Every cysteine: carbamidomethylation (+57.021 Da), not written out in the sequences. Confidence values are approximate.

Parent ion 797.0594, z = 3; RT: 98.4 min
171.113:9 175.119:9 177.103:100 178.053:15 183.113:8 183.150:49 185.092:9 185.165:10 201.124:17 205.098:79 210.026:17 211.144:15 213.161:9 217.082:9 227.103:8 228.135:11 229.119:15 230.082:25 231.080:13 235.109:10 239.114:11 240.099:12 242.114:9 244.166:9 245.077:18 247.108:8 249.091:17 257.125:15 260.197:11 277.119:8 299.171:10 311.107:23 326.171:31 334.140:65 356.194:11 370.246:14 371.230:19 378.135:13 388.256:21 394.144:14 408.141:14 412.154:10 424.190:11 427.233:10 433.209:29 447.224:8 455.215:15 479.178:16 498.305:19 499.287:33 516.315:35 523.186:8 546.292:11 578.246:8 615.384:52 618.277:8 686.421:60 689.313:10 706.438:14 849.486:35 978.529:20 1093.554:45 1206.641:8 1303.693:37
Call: GFEVLYM[+15.9949]TEPIDEYAVQQLK (99%)
Formula: C109H165N23O35S | Explained intensity: 87% | Backbone bonds with an ion: 14 of 19 | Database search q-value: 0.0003 | Order not shown by the fragments: G1-F2, Y6-E9, L19-K20
Matched peaks: 171.113 -> internal-AV, 177.103 -> a(2), 183.150 -> internal-PI-CO, 185.165 -> internal-VL-CO, 201.124 -> internal-EV-CO, 205.098 -> b(2), 211.144 -> internal-PI, 213.161 -> internal-VL, 217.082 -> internal-DE-CO, 227.103 -> internal-EP, 228.135 -> internal-VQ, 229.119 -> internal-EV, 231.080 -> internal-M[+15.9949]T-H2O, 235.109 -> internal-YA, 245.077 -> internal-DE, 249.091 -> internal-M[+15.9949]T, 257.125 -> internal-QQ, 260.197 -> y(2), 277.119 -> internal-FE, 299.171 -> internal-AVQ, 311.107 -> internal-YM[+15.9949], 326.171 -> internal-PID, 334.140 -> b(3), 356.194 -> internal-VQQ, 370.246 -> y(3)-H2O, 371.230 -> y(3)-NH3, 378.135 -> internal-M[+15.9949]TE, 388.256 -> y(3), 394.144 -> internal-YM[+15.9949]T-H2O, 408.141 -> internal-DEY, 412.154 -> internal-YM[+15.9949]T, 424.190 -> internal-LYM[+15.9949], 427.233 -> internal-AVQQ, 433.209 -> b(4), 455.215 -> internal-EPID, 479.178 -> internal-DEYA, 498.305 -> y(4)-H2O, 499.287 -> y(4)-NH3, 516.315 -> y(4), 546.292 -> b(5), 615.384 -> y(5), 618.277 -> internal-PIDEY, 686.421 -> y(6), 689.313 -> internal-PIDEYA, 849.486 -> y(7), 978.529 -> y(8), 1093.554 -> y(9), 1206.641 -> y(10), 1303.693 -> y(11)

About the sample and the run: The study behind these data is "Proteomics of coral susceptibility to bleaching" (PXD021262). The sample: organism: Montipora capitata; material: coral tissue and skeletal matrix. The digest was prepared with trypsin. Spectra from Q Exactive, fragmentation method HCD.